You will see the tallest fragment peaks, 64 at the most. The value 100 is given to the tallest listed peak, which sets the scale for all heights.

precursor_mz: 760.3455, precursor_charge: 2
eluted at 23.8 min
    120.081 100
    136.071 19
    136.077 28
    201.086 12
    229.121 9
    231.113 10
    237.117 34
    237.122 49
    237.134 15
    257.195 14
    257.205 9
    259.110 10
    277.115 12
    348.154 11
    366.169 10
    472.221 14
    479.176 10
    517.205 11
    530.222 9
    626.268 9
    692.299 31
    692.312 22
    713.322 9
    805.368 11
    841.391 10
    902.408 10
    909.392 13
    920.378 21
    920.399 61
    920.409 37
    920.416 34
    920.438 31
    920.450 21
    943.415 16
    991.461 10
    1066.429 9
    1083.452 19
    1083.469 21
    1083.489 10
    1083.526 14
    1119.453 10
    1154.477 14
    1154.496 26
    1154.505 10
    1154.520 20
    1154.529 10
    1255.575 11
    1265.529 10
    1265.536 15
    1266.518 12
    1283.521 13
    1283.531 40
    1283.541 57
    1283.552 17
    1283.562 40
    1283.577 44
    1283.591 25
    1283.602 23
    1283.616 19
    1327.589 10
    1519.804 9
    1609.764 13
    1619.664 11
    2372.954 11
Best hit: KNNDGYIDYAEFA [secure]
PTMs: none | Calculated monoisotopic mass: 1518.6627 Da | Share of listed intensity explained: 31% | Bonds covered: 7 of 12 | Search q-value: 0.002 | Source protein: Multiple coagulation factor deficiency protein 2 (MCFD2, Q8NI22) | Measured neutral mass: 1518.676 Da
Ion assignments:
y2 +FA	237.122
y3 +E	366.169
b4	472.221
b6 +GY	692.299
b7 +I	805.368
b8 +D	920.409
b9 +Y	1083.469
b10 +A	1154.505
b11 +E	1283.552
y3-H2O	348.154
b8-H2O	902.408
b9-NH3	1066.429
b11-H2O	1265.536
b11-NH3	1266.518
internal DYAE	479.176
imm F	120.081
imm Y	136.077

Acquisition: Sampled organism(s): Homo sapiens. No enzymatic digestion preceded the measurement of these peptides. Note that the instrument was TripleTOF 5600.